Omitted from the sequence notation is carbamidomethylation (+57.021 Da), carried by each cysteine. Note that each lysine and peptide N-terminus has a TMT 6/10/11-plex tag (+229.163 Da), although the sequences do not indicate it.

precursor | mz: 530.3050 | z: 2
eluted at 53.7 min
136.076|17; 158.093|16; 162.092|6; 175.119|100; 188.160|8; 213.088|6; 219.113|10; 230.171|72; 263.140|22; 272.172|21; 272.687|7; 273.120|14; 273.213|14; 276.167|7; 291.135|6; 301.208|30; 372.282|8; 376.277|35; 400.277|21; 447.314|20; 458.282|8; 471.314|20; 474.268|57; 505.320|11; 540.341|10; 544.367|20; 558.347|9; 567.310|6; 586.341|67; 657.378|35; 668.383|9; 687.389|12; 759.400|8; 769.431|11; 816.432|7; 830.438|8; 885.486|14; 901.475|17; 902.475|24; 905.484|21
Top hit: AVADALN[Deamidated]R, firm, 99%
Modifications: deamidation on N7 | Formula: C42[13C]4H79N12[15N]O15 | Calculated mass: 1058.5923 Da | Precursor mass error: +3.0 ppm | Share of listed intensity explained: 59% | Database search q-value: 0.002 | Taxon: Mus musculus | Precursor neutral mass: 1058.595 Da
Fragment matches: 175.12 y1, 474.27 y4, 759.40 y7, 301.21 b1, 400.28 b2, 471.31 b3, 586.34 b4, 657.38 b5, 885.49 b7, 158.09 y1-NH3, 273.12 y2-NH3, 273.21 a1, 372.28 a2, 558.35 a4, 230.17 cleaved tag

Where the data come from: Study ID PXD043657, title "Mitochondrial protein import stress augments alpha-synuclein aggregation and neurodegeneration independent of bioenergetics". Taxonomy: Mus musculus. Sample details: material: spinal cord, Triton X-100 insoluble fraction; extract: 0.5% Triton X-100 insoluble fraction. The peptides result from digestion with trypsin. MS instrument: Orbitrap Fusion Lumos.